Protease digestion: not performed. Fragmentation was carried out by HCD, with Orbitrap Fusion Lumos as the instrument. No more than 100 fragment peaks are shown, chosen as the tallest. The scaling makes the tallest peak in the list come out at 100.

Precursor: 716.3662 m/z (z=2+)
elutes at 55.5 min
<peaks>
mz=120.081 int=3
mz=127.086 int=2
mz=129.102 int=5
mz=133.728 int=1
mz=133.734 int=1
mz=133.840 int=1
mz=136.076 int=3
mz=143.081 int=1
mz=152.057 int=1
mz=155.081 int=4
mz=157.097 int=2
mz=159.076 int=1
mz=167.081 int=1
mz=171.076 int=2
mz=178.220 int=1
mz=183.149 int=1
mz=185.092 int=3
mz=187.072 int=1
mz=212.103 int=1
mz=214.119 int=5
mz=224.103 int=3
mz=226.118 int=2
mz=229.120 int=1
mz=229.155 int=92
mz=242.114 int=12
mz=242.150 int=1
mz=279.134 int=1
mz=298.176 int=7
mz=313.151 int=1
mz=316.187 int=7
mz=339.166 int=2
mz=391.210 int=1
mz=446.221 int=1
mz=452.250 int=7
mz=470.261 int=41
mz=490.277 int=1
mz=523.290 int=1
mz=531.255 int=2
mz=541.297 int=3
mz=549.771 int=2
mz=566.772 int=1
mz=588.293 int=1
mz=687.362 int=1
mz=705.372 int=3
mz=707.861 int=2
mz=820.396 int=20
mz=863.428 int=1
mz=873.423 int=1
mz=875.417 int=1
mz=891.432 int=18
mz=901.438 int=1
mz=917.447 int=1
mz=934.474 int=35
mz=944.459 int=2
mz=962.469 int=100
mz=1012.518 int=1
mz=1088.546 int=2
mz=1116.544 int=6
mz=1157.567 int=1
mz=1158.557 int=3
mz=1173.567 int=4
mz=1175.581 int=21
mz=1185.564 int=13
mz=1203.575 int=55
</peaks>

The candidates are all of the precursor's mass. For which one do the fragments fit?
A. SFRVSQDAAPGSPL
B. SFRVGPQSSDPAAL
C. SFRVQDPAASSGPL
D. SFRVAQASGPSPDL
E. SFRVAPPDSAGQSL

A. The counts of b and y ions that match are 13 for A, 4 for B, 5 for C, 3 for D and 2 for E.

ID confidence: almost certain
Matched peaks:
y2 229.155
y3 316.187
y5 470.261
y6 541.297
b3 391.210
b4 490.277
b6 705.372
b7 820.396
b8 891.432
b8 2+ 446.221
b9 962.469
b11 1116.544
b12 1203.575
y3-H2O 298.176
y5-H2O 452.250
y6-H2O 523.290
b6-H2O 687.362
b8-H2O 873.423
b9-H2O 944.459
b11-H2O 2+ 549.771
b12-H2O 1185.564
a9 934.474
a11 1088.546
a12 1175.581
int. PG-CO 127.086
int. AA 143.081
int. PG 155.081
int. SP-CO 157.097
int. DA-CO 159.076
int. SP-H2O 167.081
int. SP 185.092
int. DA 187.072
int. PGS-H2O 224.103
int. APG 226.118
int. PGS 242.114
int. APGS 313.151
int. PGSP 339.166
immonium F 120.081